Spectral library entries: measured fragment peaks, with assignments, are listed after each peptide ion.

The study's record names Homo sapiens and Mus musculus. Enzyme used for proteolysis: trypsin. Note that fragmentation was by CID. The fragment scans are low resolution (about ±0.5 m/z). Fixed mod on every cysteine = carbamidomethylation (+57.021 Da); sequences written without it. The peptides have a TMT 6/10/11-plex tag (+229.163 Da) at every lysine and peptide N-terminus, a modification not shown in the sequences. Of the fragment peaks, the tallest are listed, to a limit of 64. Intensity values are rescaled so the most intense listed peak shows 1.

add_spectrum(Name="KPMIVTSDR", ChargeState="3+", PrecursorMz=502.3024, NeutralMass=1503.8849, data=[(158.1,0.02),(175.1,0.13,"y1"),(176.0,0.01),(229.1,0.02),(230.1,0.15),(231.0,0.02),(244.1,0.32),(247.1,0.02),(280.2,0.25,"y5-H2O²⁺"),(294.2,0.24,"b1²⁺"),(342.4,0.03),(376.2,0.03),(377.1,0.02),(394.5,0.04),(408.3,0.11,"b3²⁺"),(412.1,0.06),(429.7,0.04),(432.3,0.01),(433.5,0.02),(450.8,0.10,"y8-H2O²⁺"),(456.6,0.02),(459.8,0.05,"y8²⁺"),(464.0,0.02),(464.8,0.16,"b4²⁺"),(478.1,0.04,"y4"),(479.3,0.01),(481.2,0.02),(484.4,0.03),(486.4,0.02),(487.8,0.08),(492.1,0.04),(493.3,0.05),(496.3,0.09,"prec-H2O³⁺"),(514.4,0.14,"b5²⁺"),(523.6,0.04),(542.9,0.03),(555.9,0.02),(559.3,0.02),(565.0,0.12,"b6²⁺"),(577.2,0.06,"y5"),(578.5,0.02),(587.1,0.13,"b1"),(588.4,0.02),(593.3,0.08),(594.6,0.02),(599.2,0.02),(600.0,0.01),(608.0,0.02),(608.7,0.02),(630.2,0.09),(638.4,0.07),(656.9,0.08),(659.4,0.03),(665.0,0.02),(666.1,1.00,"b8²⁺"),(674.3,0.36),(675.6,0.33),(690.4,0.08,"y6"),(760.4,0.05),(761.4,0.53),(762.9,0.02),(821.2,0.02),(918.3,0.17,"y8"),(919.5,0.07,"y8+i")])
Conf.: very strong

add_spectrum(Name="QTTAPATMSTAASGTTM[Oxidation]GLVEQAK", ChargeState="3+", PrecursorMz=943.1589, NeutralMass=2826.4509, data=[(376.1,0.25,"y1"),(377.1,0.06,"y1+i"),(447.2,0.13,"y2"),(448.2,0.03,"y2+i"),(560.1,0.03,"b3"),(575.2,0.10,"y3"),(576.2,0.04,"y3+i"),(631.3,0.16,"b4"),(632.3,0.05,"b4+i"),(637.0,0.16),(645.9,0.03),(681.6,0.12,"b12²⁺"),(704.3,0.28,"y4"),(705.3,0.09,"y4+i"),(724.5,0.03),(725.2,0.05),(803.4,0.13,"y5"),(804.4,0.10),(805.3,0.03),(845.2,0.03),(846.1,0.07),(910.1,0.05),(916.3,0.05,"y6"),(919.3,0.18,"b17-H2O²⁺ or b17-NH3²⁺"),(922.3,0.09),(925.2,0.03),(928.1,0.03),(931.5,0.25),(956.6,0.05),(973.5,0.12,"y7"),(974.4,0.07,"y7+i"),(975.3,0.03),(1004.4,0.07),(1013.1,0.11,"b19²⁺"),(1013.9,0.08),(1031.3,0.06,"b8"),(1032.4,0.04,"b8+i"),(1054.0,0.10,"b20-H2O²⁺ or b20-NH3²⁺"),(1062.9,0.26,"b20²⁺"),(1118.3,0.05),(1120.4,0.06,"y8"),(1121.4,0.03,"y8+i"),(1127.2,0.04,"b21²⁺"),(1127.9,0.03),(1191.5,0.07),(1217.9,0.11),(1219.2,0.05),(1220.3,0.03),(1221.3,0.04),(1222.4,0.04),(1226.7,1.00,"b23²⁺"),(1227.5,0.65),(1229.4,0.04),(1290.4,0.06),(1291.4,0.06),(1361.2,0.10),(1362.3,0.12),(1363.3,0.06),(1379.3,0.03),(1380.4,0.04),(1448.3,0.04),(1449.3,0.07),(1450.3,0.03),(1494.1,0.03)])
Conf.: very strong

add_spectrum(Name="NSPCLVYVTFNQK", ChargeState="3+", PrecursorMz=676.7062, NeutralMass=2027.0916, data=[(376.2,0.71,"y1"),(433.7,0.14,"y5²⁺"),(450.7,0.33,"b6²⁺"),(504.2,0.40,"y2"),(532.1,0.35),(532.7,0.41,"b7²⁺"),(556.6,1.00),(581.1,0.13),(581.9,0.65,"b8²⁺"),(582.8,0.24),(592.7,0.16),(596.6,0.22),(598.2,0.13),(601.3,0.20,"y3-NH3"),(603.4,0.26),(618.4,0.72,"y3"),(623.4,0.38,"b9-H2O²⁺"),(625.5,0.71),(632.2,0.54,"b9²⁺"),(633.0,0.42),(634.1,0.25),(635.3,0.20),(638.0,0.17),(639.6,0.12),(647.7,0.12),(652.3,0.17),(654.1,0.27),(655.1,0.14),(659.0,0.12),(660.9,0.51),(661.8,0.19),(664.7,0.73),(665.9,0.20),(667.6,0.46),(670.8,0.76),(672.0,0.18),(690.8,0.13),(696.9,0.92,"b10-H2O²⁺"),(706.1,0.15,"b10²⁺"),(713.4,0.18),(714.5,0.13),(719.7,0.11),(739.5,0.15),(748.3,0.29,"y4-NH3"),(752.3,0.25),(753.4,0.12),(763.5,0.14),(765.3,0.30,"y4"),(766.3,0.23),(775.9,0.17),(776.8,0.17),(802.1,0.12),(803.3,0.19),(826.7,0.47,"b12²⁺"),(827.6,0.25),(849.4,0.21,"y5-NH3"),(850.6,0.19),(866.5,0.28,"y5"),(900.3,0.35,"b6"),(916.2,0.27),(927.9,0.14),(935.4,0.13),(936.3,0.31),(1162.3,0.32,"b8")])
Conf.: very strong

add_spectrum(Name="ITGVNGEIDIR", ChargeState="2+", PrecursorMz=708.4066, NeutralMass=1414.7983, data=[(230.2,0.03),(271.1,0.01),(288.2,0.35,"y2"),(289.3,0.02),(315.3,0.01),(343.3,0.04,"b1"),(376.3,0.01),(444.2,0.02),(516.4,0.03,"y4"),(527.8,0.01),(529.2,0.10),(544.4,0.01),(577.3,0.02),(618.5,0.02),(631.3,0.01),(634.3,0.02),(641.9,0.01),(649.9,0.01),(654.0,0.01),(657.3,0.01),(659.8,0.03),(667.3,0.02),(669.5,0.01),(671.5,0.02),(674.3,0.01),(676.5,1.00),(678.0,0.03),(684.8,0.02),(686.0,0.02),(686.9,0.06),(690.5,0.03),(691.4,0.02),(692.3,0.05),(697.0,0.02),(699.5,0.11,"prec-H2O²⁺"),(700.4,0.08),(702.0,0.02),(714.2,0.01),(724.1,0.01),(764.7,0.01),(791.6,0.02),(817.5,0.01),(823.4,0.02),(874.1,0.02),(887.4,0.05),(888.6,0.02),(900.6,0.06,"b7"),(972.2,0.01),(983.8,0.02),(1010.5,0.01),(1013.3,0.02,"b8"),(1073.5,0.06,"y10"),(1074.6,0.02,"y10+i"),(1111.9,0.01),(1128.5,0.56,"b9"),(1129.5,0.19,"b9+i"),(1130.4,0.01),(1241.7,0.01),(1242.7,0.01),(1257.6,0.01),(1258.5,0.01),(1259.5,0.02),(1260.5,0.02),(1261.3,0.02)])
Conf.: very strong

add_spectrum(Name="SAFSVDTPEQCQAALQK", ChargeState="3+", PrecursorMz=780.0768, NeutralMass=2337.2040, data=[(375.1,0.02),(376.2,0.47,"y1"),(377.4,0.05),(487.2,0.05,"y2-NH3"),(503.5,0.06),(504.2,0.53,"y2"),(505.4,0.07),(535.1,0.06,"b3"),(588.2,0.03,"y8²⁺"),(600.4,0.03),(617.3,0.22,"y3"),(618.5,0.06),(643.1,0.04),(688.3,0.23,"y4"),(692.6,0.05),(701.2,0.11),(701.8,0.12,"y10²⁺"),(702.4,0.04),(703.6,0.04),(714.1,0.03),(717.3,0.04),(721.1,0.11),(726.2,0.08,"b11²⁺"),(726.8,0.08),(747.8,0.02),(752.2,0.07),(753.4,0.03),(756.4,0.05),(758.5,0.03),(759.4,0.07,"y5"),(760.7,0.03),(767.7,0.09),(774.0,0.05),(785.2,0.03),(817.0,0.04),(825.7,0.51,"b13²⁺"),(826.3,0.43),(836.3,0.10,"b6"),(841.2,0.03),(852.1,0.07),(853.0,0.07),(854.9,0.03),(861.6,1.00,"b14²⁺"),(869.7,0.04),(872.2,0.03),(887.7,0.06),(898.3,0.04),(908.5,0.03),(909.8,0.03),(917.9,0.73,"b15²⁺"),(918.8,0.10),(920.0,0.03),(936.2,0.03),(937.4,0.41,"b7"),(938.3,0.09,"b7+i"),(939.0,0.03),(982.2,0.16,"b16²⁺"),(1026.2,0.06),(1027.0,0.05),(1047.3,0.04),(1163.5,0.03,"b9"),(1164.2,0.03),(1242.4,0.04),(1291.4,0.06)])
Conf.: very strong